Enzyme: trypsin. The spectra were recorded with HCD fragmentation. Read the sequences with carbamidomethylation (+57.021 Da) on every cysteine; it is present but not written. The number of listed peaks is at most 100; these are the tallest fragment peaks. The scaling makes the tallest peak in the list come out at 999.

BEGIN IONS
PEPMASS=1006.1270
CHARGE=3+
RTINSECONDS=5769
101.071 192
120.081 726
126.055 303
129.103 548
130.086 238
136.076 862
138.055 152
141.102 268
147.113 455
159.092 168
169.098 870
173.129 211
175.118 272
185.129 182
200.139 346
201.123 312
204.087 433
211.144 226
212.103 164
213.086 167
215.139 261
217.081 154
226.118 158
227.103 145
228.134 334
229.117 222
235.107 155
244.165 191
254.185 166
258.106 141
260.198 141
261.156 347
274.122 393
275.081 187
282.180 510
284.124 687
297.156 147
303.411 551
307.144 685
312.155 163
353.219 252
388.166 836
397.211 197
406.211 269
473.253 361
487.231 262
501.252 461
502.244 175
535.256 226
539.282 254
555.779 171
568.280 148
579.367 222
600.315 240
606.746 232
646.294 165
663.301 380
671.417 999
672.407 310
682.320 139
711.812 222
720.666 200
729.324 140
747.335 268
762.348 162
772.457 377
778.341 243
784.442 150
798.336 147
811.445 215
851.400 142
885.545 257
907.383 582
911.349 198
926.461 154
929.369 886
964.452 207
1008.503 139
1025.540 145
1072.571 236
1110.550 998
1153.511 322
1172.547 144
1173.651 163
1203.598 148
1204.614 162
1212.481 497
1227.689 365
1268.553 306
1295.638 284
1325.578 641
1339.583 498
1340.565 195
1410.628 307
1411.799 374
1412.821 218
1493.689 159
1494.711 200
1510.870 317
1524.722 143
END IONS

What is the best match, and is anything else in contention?
SEVEHDTMPADLPAIAADFVEDQEVCK [0.99]

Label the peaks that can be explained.
101.07 is imm(Q), 120.08 is imm(F), 129.10 is y1-H2O, 130.09 is y1-NH3, 147.11 is y1, 217.08 is b2, 282.18 is LPA internal, 284.12 is PAD internal, 307.14 is y2, 353.22 is PAIA internal, 397.21 is PADL internal, 406.21 is y3, 535.26 is y4, 539.28 is PAIAAD internal, 606.75 is b11 2+, 646.29 is y5-NH3, 663.30 is y5, 711.81 is b13 2+, 747.34 is b14 2+, 762.35 is y13 2+, 778.34 is y6, 798.34 is b7, 907.38 is y7, 911.35 is b8-H2O, 929.37 is b8, 1153.51 is y9, 1212.48 is b11, 1268.55 is y10, 1325.58 is b12, 1339.58 is y11, 1410.63 is y12